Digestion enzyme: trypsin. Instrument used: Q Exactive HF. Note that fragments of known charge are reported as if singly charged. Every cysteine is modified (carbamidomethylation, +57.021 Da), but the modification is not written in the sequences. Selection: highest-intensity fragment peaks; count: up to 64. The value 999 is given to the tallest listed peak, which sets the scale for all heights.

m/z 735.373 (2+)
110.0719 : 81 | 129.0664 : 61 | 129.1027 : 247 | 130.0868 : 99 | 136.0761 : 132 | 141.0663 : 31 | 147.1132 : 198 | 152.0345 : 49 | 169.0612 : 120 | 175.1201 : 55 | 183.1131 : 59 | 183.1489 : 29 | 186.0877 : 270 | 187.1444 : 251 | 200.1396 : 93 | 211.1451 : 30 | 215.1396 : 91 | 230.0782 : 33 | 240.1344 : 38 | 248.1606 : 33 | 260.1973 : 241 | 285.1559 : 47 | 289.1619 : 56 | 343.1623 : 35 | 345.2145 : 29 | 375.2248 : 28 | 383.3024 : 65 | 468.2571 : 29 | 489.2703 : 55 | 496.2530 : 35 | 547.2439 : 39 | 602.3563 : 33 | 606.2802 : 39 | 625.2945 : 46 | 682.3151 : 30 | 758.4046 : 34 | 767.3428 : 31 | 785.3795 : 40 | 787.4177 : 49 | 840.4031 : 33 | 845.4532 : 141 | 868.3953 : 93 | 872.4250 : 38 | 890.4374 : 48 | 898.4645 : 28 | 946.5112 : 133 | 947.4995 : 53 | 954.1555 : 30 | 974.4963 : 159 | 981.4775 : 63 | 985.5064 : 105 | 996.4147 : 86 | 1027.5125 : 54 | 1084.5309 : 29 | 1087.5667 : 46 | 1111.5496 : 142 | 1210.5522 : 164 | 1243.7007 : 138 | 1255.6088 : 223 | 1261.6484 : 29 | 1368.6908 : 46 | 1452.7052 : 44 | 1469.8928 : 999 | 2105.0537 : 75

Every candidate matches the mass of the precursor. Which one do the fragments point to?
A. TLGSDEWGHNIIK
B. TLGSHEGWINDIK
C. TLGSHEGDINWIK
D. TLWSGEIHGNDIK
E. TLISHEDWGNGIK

Option B. For the b and y ions, the match counts are 7 for A, 17 for B, 12 for C, 9 for D and 6 for E.

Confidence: 99%
Fragment matches: 110.07 is Imm-H, 129.10 is y1-H2O+, 130.09 is y1-NH3+, 147.11 is y1+, 187.14 is a2+, 215.14 is b2+, 260.20 is y2+, 343.16 is int. IND, 375.22 is y3+, 468.26 is a5+, 489.27 is y4+, 496.25 is b5+, 602.36 is y5+, 625.29 is b6+, 682.32 is b7+, 840.40 is a8+, 845.45 is y7+, 868.40 is b8+, 974.50 is y8+, 981.48 is b9+, 1111.55 is y9+, 1210.55 is b11+, 1255.61 is y11+, 1368.69 is y12+